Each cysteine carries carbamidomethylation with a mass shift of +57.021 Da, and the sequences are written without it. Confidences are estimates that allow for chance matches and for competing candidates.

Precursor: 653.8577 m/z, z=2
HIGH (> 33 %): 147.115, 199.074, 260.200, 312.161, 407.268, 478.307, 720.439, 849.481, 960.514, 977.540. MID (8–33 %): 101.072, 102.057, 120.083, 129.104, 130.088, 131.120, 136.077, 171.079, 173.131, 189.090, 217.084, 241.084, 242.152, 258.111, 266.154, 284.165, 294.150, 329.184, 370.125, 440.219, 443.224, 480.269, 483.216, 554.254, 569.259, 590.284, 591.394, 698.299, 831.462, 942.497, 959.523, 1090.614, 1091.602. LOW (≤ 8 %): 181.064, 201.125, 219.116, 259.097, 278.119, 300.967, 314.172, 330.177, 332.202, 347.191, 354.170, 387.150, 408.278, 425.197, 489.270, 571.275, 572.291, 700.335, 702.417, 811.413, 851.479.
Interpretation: ESLQEEIAFLK [confident, 99%]
PTMs: none
Theoretical neutral mass: 1305.6816 Da
Precursor error: +14.7 ppm
Explained intensity: 79%
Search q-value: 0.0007
Stretches of unproven order: E1-S2
Fragment assignments:
101.072 imm. Q
102.057 a1
120.083 imm. F
129.104 y1-H2O
130.088 y1-NH3
147.115 y1
173.131 int(SL-CO)
189.090 a2
199.074 b2-H2O
201.125 int(SL)
217.084 b2
219.116 int(AF)
241.084 int(EE-H2O)
242.152 int(LQ)
258.111 int(QE)
259.097 int(EE)
260.200 y2
312.161 b3-H2O
314.172 int(EIA)
329.184 int(SLQ)
332.202 int(IAF)
407.268 y3
440.219 b4-H2O
478.307 y4
480.269 y8-H2O^2
489.270 y8^2
569.259 b5-H2O
591.394 y5
698.299 b6-H2O
702.417 y6-H2O
720.439 y6
831.462 y7-H2O
849.481 y7
959.523 y8-H2O
960.514 y8-NH3
977.540 y8
1090.614 y9

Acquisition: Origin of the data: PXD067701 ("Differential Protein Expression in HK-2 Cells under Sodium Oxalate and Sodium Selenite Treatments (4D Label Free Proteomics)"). The biological source of the sample is Homo sapiens. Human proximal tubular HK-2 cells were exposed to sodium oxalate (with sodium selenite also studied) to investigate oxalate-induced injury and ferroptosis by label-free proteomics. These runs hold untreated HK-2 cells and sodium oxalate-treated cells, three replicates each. Sample details: strain: HK-2; material: cells. The proteins underwent trypsin digestion. Peptides were fragmented with HCD and the spectra were recorded on Q Exactive.